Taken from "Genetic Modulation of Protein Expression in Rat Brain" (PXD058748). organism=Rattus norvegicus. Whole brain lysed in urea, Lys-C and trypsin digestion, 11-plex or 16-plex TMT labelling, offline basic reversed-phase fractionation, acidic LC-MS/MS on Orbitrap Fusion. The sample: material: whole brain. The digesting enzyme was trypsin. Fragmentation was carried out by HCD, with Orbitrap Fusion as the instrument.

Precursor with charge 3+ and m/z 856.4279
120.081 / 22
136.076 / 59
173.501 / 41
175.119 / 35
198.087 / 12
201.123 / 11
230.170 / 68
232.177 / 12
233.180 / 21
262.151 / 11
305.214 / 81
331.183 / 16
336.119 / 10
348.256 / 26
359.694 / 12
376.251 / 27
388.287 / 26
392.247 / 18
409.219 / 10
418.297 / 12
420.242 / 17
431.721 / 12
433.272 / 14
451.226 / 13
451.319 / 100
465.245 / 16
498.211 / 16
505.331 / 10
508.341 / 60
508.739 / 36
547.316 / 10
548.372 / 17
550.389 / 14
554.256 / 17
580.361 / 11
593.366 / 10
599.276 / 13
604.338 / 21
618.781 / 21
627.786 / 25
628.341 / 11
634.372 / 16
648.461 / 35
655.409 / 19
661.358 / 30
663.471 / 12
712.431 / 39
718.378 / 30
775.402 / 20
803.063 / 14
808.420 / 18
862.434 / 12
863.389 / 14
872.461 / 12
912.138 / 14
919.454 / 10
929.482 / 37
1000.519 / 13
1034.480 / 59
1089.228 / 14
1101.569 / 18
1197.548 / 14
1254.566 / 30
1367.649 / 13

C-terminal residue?
Residue: lysine (K).

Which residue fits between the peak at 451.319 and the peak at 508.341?
For a gap of 57.022, the match is glycine (G), with residue mass 57.021.

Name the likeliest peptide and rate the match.
[+304.2071]-AGGGGGGGSGDYGLVTAGC[+57.0215]GFGK[+304.2071]
Posterior probability: 0.99
Other candidates: none

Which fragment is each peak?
{"immonium F": 120.081, "immonium Y": 136.076, "internal-VT": 201.123, "intact tag": 305.214, "internal-GDY": 336.119, "a1": 348.256, "b1": 376.251, "b2": 433.272, "y1": 451.319, "y6 2+": 465.245, "y2": 508.341, "b4": 547.316, "b5": 604.338, "y3": 655.409, "b6": 661.358, "y4": 712.431, "b7": 718.378, "b8": 775.402, "b9": 862.434, "y5": 872.461, "b10": 919.454, "y6": 929.482, "y7": 1000.519, "b11": 1034.480, "y8": 1101.569, "b12": 1197.548, "b13": 1254.566, "b14": 1367.649}

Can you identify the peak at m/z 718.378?
m/z 718.378 is identified as b7, representing the first 7 residues (AGGGGGG), charge 1+.